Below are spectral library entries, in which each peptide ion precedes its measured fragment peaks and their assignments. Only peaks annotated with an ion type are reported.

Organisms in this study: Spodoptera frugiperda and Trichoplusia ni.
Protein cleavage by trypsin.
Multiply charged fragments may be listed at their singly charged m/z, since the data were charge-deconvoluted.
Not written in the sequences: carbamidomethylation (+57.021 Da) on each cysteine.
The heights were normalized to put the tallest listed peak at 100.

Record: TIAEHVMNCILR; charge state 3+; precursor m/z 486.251
175.119	11	y1
187.144	100	a2
201.087	2	int. AE
209.139	6	int. HV-CO
215.139	14	b2
237.135	12	int. HV
288.204	7	y2
320.135	5	int. AEH-H2O
338.146	43	int. AEH
401.289	4	y3
437.215	10	int. AEHV
561.322	8	y4
675.364	21	y5
678.347	3	y11^2+
789.385	3	y6-NH3
806.400	95	y6
905.471	69	y7
1042.528	60	y8
1242.613	54	y10
Posterior probability: 99%

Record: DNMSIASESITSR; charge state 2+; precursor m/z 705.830
175.119	3	y1
201.122	2	int. SI
202.083	4	a2
212.067	3	b2-H2O
213.050	4	b2-NH3
219.079	1	int. MS
230.077	41	b2
262.151	2	y2
333.123	2	a3
343.108	1	b3-H2O
344.093	3	b3-NH3
361.117	9	b3
363.200	5	y3
430.139	18	b4-H2O
431.128	5	b4-NH3
448.152	6	b4
476.283	2	y4
543.223	4	b5-H2O
563.317	16	y5
692.357	10	y6
779.391	44	y7
832.414	5	y8-H2O
850.427	100	y8
963.511	35	y9
1032.525	4	y10-H2O
1050.543	54	y10
1181.582	11	y11
Posterior probability: 99%

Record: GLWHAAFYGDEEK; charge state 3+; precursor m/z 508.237
120.081	32	imm. F
129.102	13	y1-H2O
130.086	9	y1-NH3
136.076	62	imm. Y
143.118	34	a2
147.113	19	y1
159.092	8	imm. W
171.113	4	b2
173.056	3	int. GD
209.104	3	int. HA
258.145	30	y2-H2O
276.156	14	y2
324.146	21	int. WH
387.191	15	y3-H2O
395.181	9	int. WHA
405.200	8	y3
494.253	3	b4
520.225	8	y4
565.292	13	b5
577.246	100	y5
608.328	3	a6
636.326	47	b6
676.803	5	y11^2+
740.309	62	y6
755.395	19	a7
783.396	36	b7
887.378	9	y7
958.415	6	y8
1029.453	29	y9
1166.513	14	y10
Posterior probability: 99%

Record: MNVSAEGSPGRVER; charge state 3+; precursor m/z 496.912
131.081	1	int. SA-CO
159.077	2	int. SA
175.119	7	y1
186.124	4	int. NV-CO
214.119	2	int. NV
218.095	2	a2
229.064	5	b2-NH3
246.091	24	b2
345.160	2	b3
357.210	2	y6^2+
563.783	3	y11-H2O^2+
613.319	1	y12-H2O^2+
670.833	5	y13-NH3^2+
696.382	6	y6-NH3
840.431	6	y8-NH3
857.461	17	y8
986.501	13	y9
1057.540	30	y10
1127.556	1	y11-NH3
1144.572	100	y11
1243.641	57	y12
1357.685	38	y13
Posterior probability: 99%